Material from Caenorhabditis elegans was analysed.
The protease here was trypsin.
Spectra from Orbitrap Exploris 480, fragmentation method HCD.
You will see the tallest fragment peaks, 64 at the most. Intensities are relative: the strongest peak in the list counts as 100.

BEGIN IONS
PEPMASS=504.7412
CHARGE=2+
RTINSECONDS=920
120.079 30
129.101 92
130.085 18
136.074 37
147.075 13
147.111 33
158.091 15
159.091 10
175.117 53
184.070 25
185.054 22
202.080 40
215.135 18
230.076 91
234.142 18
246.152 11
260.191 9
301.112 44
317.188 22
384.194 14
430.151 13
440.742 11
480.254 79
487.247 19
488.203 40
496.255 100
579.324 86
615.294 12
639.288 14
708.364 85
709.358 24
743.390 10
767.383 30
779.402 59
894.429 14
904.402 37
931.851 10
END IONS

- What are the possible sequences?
  NDAEVYAAR - confident

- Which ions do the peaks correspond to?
  136.074 [immonium Y]; 158.091 [y1-NH3]; 175.117 [y1]; 202.080 [a2]; 230.076 [b2]; 246.152 [y2]; 301.112 [b3]; 317.188 [y3]; 430.151 [b4]; 480.254 [y4]; 579.324 [y5]; 708.364 [y6]; 779.402 [y7]; 894.429 [y8]

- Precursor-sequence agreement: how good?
  The computed m/z is 504.7409; the error is therefore +0.6 ppm.

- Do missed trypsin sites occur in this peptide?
  The peptide contains none.